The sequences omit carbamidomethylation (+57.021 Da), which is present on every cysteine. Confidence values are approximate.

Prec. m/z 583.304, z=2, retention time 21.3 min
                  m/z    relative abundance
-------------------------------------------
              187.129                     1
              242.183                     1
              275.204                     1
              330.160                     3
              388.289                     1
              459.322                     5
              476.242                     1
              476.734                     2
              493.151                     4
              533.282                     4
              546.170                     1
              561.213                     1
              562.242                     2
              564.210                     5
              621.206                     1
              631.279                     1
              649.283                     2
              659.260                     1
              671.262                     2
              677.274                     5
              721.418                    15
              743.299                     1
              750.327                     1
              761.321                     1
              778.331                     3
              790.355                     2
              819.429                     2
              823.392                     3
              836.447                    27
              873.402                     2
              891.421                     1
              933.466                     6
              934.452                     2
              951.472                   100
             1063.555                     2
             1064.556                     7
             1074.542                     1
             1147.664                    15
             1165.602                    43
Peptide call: TLDDFDALKK
Probability correct: 0.99
Modified residues: none | Elemental formula: C52H84N12O18 | Calculated mass: 1164.6027 Da | Intensity explained: 81% | Backbone bonds with an ion: 7 of 9 | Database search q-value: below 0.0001 | Protein's organism: Periconia digitata | Measured neutral mass: 1164.593 Da | Stretches of unproven order: F5-D6
Peak identities:
951.47  y8
1165.60  p
836.45  y7
721.42  y6
1064.56  y9
933.47  y8-H2O
459.32  y4
493.15  internal DDFD
330.16  b3
778.33  b7
873.40  b8-H2O
819.43  y7-NH3
934.45  y8-NH3
476.24  y8²⁺
750.33  a7
242.18  internal LK
388.29  y3
891.42  b8
275.20  y2

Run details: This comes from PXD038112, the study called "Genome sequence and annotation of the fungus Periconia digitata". Source organism: Periconia digitata. Experimental condition: strain: Y3 (CNCM I-4278); material: mycelium. Enzyme used for proteolysis: trypsin. Recorded on timsTOF Pro.